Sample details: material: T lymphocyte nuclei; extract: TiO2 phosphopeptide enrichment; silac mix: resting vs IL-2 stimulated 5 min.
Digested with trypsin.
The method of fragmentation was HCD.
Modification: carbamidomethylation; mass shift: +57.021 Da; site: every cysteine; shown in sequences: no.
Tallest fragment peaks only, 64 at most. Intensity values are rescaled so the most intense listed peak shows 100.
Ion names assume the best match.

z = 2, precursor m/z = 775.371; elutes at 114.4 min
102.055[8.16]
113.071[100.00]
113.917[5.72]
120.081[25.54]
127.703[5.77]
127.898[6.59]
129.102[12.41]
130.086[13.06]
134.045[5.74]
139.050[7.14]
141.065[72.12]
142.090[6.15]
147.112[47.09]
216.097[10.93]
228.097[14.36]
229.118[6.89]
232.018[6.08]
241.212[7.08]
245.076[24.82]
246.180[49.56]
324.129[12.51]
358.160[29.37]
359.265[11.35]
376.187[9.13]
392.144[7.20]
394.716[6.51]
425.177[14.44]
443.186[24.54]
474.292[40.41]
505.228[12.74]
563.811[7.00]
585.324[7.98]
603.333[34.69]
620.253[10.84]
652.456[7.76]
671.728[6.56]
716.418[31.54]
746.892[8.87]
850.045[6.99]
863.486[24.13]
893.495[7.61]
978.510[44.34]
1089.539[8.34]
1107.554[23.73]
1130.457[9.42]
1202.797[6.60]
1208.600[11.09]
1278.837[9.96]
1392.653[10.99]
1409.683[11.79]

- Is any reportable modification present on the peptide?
  Yes, as follows: carbamylation on the N-terminus.

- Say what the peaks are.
  147.112 [y1+ +K] | 246.180 [y2+ +V] | 359.265 [y3+ +I] | 474.292 [y4+ +D] | 603.333 [y5+ +E] | 716.418 [y6+ +I] | 863.486 [y7+ +F] | 978.510 [y8+ +D] | 1107.554 [y9+ +E] | 1208.600 [y10+ +T] | 1409.683 [y12+ +SN] | 141.065 [b1+ +(carb)-P] | 228.097 [b2+ +S] | 443.186 [b4+ +NT] | 129.102 [y1-H2O+] | 130.086 [y1-NH3+] | 585.324 [y5-H2O+] | 1089.539 [y9-H2O+] | 1392.653 [y12-NH3+] | 324.129 [b3-H2O+] | 425.177 [b4-H2O+] | 113.071 [a1+] | 216.097 [internal NT] | 229.118 [internal DI] | 245.076 [internal ED] | 358.160 [internal IED] | 376.187 [internal DFI] | 392.144 [internal EDF] | 505.228 [internal EDFI] | 102.055 [E immonium] | 120.081 [F immonium]

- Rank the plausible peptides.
  (carb)-PSNTEDFIEDIVK (prob. 0.99)

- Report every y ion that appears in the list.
  y1, y2, y3, y4, y5, y6, y7, y8, y9, y10 and y12.

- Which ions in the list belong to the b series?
  b1, b2 and b4.

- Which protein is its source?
  ATP-dependent DNA helicase Q1 (RECQL, P46063), residues 294 to 306.